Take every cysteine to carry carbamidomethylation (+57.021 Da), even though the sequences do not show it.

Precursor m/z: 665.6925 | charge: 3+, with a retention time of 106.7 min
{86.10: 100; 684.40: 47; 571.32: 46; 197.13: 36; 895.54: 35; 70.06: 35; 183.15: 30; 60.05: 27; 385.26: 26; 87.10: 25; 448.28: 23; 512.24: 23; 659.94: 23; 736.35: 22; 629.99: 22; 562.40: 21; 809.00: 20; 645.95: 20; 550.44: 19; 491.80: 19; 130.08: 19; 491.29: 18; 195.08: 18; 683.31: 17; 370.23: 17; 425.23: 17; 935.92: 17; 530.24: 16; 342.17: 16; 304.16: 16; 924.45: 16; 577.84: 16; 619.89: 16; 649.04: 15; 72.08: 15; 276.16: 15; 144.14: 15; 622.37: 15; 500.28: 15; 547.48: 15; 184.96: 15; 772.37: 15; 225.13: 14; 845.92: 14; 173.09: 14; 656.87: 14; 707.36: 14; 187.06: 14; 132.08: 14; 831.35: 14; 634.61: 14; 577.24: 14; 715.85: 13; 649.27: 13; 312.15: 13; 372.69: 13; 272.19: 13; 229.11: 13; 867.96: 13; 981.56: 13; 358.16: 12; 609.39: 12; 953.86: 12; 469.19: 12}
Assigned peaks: {"imm. P": 70.06, "imm. L/I": 86.10, "b2-H2O": 225.13, "b3": 358.16, "y3": 385.26, "y9++": 491.29, "y4": 500.28, "y5": 571.32, "y6": 684.40, "b7": 772.37, "y16-H2O++": 867.96, "y9": 981.56}
Suggested sequence: EIDIETALESPIIADPLR
Match probability: 90%
Not ruled out: n/a
Modifications: none | Mass error: -0.8 ppm | Matched intensity: 28% | Cleavages seen: 7 of 17 | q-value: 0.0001 | Order not fixed by the main ion series: E1-D3, I4-A7, L8-E9, S10-I12, P16-R18

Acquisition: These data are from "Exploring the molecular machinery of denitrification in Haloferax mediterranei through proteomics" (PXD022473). The origin of the sample is Haloferax mediterranei ATCC 33500. Sample details: strain: R-4 (ATCC 33500); material: membrane fraction (detergent micelles); genotype: wild type; treatment: anaerobic with 50 mM nitrate (denitrifying); time: 6 days anaerobic incubation; medium: 20% salt water with 0.5% yeast extract; extract: Triton X-100 solubilised membrane proteins; method: reversed-phase peptide LC, positive ESI QTOF, Auto MS/MS. Digestion of the proteins employed trypsin. Acquired with CID fragmentation.